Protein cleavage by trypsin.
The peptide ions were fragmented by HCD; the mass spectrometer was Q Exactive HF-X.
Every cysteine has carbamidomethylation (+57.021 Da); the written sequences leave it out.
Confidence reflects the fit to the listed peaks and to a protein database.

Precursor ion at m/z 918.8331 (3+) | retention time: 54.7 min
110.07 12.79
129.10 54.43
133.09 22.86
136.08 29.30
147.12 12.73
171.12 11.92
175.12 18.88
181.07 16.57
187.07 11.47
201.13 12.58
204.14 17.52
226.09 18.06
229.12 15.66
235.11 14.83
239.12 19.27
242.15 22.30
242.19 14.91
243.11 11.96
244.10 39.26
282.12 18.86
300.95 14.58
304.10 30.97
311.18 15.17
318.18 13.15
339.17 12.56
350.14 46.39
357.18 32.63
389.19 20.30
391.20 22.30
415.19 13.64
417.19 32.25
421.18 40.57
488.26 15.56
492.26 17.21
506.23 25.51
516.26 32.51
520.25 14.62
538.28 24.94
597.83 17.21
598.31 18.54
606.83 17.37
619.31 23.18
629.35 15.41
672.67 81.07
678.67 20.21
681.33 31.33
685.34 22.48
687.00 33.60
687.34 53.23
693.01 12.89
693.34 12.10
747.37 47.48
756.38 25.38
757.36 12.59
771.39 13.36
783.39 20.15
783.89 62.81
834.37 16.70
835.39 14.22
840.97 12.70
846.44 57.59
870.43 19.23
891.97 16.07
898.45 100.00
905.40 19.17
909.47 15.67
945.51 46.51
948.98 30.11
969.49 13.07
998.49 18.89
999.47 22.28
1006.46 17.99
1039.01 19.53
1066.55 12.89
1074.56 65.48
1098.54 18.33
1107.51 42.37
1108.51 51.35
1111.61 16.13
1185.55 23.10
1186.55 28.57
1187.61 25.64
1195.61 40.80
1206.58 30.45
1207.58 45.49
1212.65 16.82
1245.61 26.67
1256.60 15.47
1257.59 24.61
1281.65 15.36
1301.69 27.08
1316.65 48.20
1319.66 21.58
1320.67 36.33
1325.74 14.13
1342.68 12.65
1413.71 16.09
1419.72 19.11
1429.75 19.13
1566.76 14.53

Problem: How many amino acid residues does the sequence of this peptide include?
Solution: Its length is 25 residues.

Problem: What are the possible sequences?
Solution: KLPGQMGGTQITIQNLEVVQIDSER [99%]

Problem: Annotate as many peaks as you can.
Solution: 175.12 is y1 | 242.19 is b2 | 339.17 is internal NLE-H2O | 357.18 is internal NLE | 391.20 is y3 | 506.23 is y4 | 597.83 is b12-H2O++ | 606.83 is b12++ | 619.31 is y5 | 747.37 is y6 | 840.97 is b16++ | 846.44 is y7 | 945.51 is y8 | 1074.56 is y9 | 1111.61 is b11 | 1212.65 is b12 | 1301.69 is y11 | 1325.74 is b13 | 1429.75 is y12
Probably co-isolated: GMDIVIVTTANTDEEAR/2 at m/z 917.96, with 304.10 is b3 | 417.19 is b4 | 516.26 is b5 | 834.37 is y7 | 1006.46 is y9 | 1107.51 is y10 | 1206.58 is y11 | 1319.66 is y12